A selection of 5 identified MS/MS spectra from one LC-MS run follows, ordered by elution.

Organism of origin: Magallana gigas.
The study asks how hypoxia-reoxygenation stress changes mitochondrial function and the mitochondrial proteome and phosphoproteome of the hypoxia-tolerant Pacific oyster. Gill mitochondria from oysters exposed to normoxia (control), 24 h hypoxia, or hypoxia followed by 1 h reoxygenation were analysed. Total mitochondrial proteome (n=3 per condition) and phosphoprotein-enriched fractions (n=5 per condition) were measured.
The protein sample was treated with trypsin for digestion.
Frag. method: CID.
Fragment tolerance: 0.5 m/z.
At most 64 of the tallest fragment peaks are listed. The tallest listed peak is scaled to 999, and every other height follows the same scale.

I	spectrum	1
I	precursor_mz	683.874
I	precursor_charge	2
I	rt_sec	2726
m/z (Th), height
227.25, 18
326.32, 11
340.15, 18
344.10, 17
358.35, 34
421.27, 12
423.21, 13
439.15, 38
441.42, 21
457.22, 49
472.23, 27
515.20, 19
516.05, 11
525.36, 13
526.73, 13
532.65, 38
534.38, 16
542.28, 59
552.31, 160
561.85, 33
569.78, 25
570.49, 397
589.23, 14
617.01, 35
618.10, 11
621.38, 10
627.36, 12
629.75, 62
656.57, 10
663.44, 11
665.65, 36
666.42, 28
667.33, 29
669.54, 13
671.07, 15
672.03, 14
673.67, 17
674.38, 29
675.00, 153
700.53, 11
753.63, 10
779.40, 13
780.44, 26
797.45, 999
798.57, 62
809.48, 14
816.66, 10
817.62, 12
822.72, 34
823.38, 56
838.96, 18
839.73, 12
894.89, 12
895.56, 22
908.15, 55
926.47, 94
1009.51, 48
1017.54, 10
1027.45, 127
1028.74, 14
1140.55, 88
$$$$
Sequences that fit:
1. ILLTEPPMNPNK - 99%
Elemental formula: C61H103N15O18S
Monoisotopic mass: 1365.7326 Da
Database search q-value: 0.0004
Measured neutral mass: 1365.733 Da
Fragment assignments:
ion	m/z
y3	358.35
y4	472.23
y7	797.45
y8	926.47
y9	1027.45
y10	1140.55
b4	441.42
b6	667.33
b8	895.56
y7-NH3	780.44
y10-H2O++	561.85
b5-H2O	552.31
a5	542.28
b5 or y10++	570.49
p-H2O++	675.00
y7 isotope	798.57

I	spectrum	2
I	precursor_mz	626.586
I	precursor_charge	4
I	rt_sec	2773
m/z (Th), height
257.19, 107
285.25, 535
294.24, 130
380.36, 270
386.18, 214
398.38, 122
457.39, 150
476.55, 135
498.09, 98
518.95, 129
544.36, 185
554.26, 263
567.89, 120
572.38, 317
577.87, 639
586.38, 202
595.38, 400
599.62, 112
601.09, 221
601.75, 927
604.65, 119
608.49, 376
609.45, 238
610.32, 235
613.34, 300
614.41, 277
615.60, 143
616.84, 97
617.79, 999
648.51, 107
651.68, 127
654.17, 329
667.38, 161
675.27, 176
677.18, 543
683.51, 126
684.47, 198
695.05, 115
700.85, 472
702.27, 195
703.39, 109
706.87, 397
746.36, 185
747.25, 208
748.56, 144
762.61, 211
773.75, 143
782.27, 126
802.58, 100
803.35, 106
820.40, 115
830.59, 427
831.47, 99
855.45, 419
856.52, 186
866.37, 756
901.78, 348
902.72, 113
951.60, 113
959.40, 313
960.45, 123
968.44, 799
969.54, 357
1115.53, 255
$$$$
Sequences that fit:
1. EYLKDPSKFAVAAAPAAAASSAPAAK - 90%
Elemental formula: C113H179N29O35
Monoisotopic mass: 2502.3118 Da
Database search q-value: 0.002
Measured neutral mass: 2502.315 Da
Fragment assignments:
ion	m/z
y4	386.18
y5	457.39
y6	544.36
y8	702.27
b12++	675.27
b16++	830.59
b17++	866.37
b18++	901.78
b18+++	601.75
b22+++	706.87
y8-H2O	684.47
y14++ or b17+++	577.87
y15++ or y7-H2O	613.34
b6 or b14++	746.36
y8 isotope	703.39

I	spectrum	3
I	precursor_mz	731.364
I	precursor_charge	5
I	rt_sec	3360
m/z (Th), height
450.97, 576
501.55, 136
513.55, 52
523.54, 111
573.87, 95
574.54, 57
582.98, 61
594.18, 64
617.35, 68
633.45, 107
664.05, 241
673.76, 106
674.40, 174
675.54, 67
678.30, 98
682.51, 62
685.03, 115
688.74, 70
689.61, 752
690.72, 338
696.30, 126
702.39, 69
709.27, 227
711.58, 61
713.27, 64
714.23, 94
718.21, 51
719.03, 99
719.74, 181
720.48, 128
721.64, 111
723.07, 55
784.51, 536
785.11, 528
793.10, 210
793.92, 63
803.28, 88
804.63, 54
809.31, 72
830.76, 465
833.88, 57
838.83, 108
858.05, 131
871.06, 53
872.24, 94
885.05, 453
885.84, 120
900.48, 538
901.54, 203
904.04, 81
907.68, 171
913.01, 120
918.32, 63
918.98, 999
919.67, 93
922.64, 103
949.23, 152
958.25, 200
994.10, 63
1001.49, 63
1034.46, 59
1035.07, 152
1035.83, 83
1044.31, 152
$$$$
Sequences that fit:
1. HAHGDQYKATDMVIPGNGKLELIYTPEGGQEQR - 90%
Elemental formula: C158H246N46O52S
Monoisotopic mass: 3651.7740 Da
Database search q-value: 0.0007
Measured neutral mass: 3651.784 Da
Fragment assignments:
ion	m/z
y5	617.35
y6	674.40
y7	803.28
y8	900.48
y8++	450.97
y9	1001.49
y10++	582.98
b7	809.31
b12++	678.30
b14++	784.51
b23+++	830.76
b24+++	885.05
y19+++ or y12++	696.30
y6 isotope	675.54
y8 isotope	901.54

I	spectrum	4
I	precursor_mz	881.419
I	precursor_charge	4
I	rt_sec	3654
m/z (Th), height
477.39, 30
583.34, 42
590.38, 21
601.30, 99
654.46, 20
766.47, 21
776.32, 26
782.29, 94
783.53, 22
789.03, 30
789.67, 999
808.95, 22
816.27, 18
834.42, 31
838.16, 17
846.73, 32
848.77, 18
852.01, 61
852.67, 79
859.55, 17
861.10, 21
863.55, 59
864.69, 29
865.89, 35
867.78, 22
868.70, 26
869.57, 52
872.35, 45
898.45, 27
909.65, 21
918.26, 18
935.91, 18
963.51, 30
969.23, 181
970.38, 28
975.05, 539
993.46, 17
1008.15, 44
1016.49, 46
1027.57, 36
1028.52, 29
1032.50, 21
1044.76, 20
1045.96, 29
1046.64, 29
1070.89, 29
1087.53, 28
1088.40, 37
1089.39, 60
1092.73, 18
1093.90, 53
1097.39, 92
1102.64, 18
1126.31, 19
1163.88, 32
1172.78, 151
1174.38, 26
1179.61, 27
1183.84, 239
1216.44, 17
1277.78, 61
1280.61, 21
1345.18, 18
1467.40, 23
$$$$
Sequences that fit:
1. GTVEDVPSLAPLPGVQKEPEEEEEEDELNESK - 99%
Elemental formula: C149H236N36O62
Monoisotopic mass: 3521.6421 Da
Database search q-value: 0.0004
Measured neutral mass: 3521.647 Da
Fragment assignments:
ion	m/z
y4	477.39
y5	590.38
y7	834.42
y8	963.51
y17++	1045.96
y20++	1172.78
y20+++	782.29
y22++	1277.78
y26+++	975.05
b6	601.30
b9	898.45
b12	1179.61
b18++	909.65
b24++	1280.61
b27++	1467.40
b6-H2O	583.34

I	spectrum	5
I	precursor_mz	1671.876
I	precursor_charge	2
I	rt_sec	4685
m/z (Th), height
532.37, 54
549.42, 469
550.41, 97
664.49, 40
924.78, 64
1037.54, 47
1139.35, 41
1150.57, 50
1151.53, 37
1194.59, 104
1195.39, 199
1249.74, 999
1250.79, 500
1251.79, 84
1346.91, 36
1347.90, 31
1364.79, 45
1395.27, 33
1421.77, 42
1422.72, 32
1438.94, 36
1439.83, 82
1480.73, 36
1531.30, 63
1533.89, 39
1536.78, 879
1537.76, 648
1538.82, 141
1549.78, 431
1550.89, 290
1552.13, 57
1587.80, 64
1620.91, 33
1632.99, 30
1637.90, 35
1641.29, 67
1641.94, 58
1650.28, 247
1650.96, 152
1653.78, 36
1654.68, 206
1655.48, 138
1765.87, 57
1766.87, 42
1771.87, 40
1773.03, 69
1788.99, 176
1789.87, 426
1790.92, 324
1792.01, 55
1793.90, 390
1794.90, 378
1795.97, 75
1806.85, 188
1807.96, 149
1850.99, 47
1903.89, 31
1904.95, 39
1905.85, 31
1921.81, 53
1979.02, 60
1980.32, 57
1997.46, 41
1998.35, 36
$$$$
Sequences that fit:
1. VALTGLTVAEYFRDQEGQDVLLFIDNIFR - 90%
Elemental formula: C153H236N38O46
Monoisotopic mass: 3341.7296 Da
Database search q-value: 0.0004
Measured neutral mass: 3341.737 Da
Fragment assignments:
ion	m/z
y4	549.42
y5	664.49
y8	1037.54
y9	1150.57
y10	1249.74
y11	1364.79
y13	1549.78
y15	1806.85
y16	1921.81
y19++	1194.59
b13	1421.77
b14	1536.78
b16	1793.90
b17	1850.99
b18	1979.02
y4-NH3	532.37
y15-H2O	1788.99
y15-NH3	1789.87
y16-H2O	1903.89
a16	1765.87
y4 isotope	550.41
y9 isotope	1151.53
y10 isotope	1250.79
b13 isotope	1422.72
b14 isotope	1537.76
y13 isotope	1550.89
y15-NH3 isotope	1790.92
b16 isotope	1794.90
y15 isotope	1807.96